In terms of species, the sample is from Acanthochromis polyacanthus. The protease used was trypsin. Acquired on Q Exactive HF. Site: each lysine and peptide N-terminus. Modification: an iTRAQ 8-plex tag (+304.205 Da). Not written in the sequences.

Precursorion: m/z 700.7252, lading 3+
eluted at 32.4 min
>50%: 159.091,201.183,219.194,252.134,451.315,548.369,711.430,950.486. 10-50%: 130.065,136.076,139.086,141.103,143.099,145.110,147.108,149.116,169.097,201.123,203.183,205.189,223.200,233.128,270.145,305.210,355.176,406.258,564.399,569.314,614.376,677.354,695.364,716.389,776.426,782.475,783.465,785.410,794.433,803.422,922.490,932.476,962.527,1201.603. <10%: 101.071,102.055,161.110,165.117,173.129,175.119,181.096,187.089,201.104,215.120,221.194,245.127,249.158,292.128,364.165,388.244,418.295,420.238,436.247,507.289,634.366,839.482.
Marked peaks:
451.315,y(1)
252.134,int PAT-H2O
711.430,y(3)
950.486,b(5)
136.076,imm(Y)
785.410,b(4)-H2O
305.210,tag ion
803.422,b(4)
614.376,y(2)
270.145,int PAT
932.476,b(5)-H2O
782.475,y(4)
406.258,b(1)
716.389,b(3)
1201.603,b(8)-H2O
922.490,a(5)
Peptide: TYFSFPATVAPYK
Match probability: 0.99
Calculated mass: 2099.1553 Da | Precursor error: -0.7 ppm | Bond coverage: 8 of 12 | Neutral mass: 2099.154 Da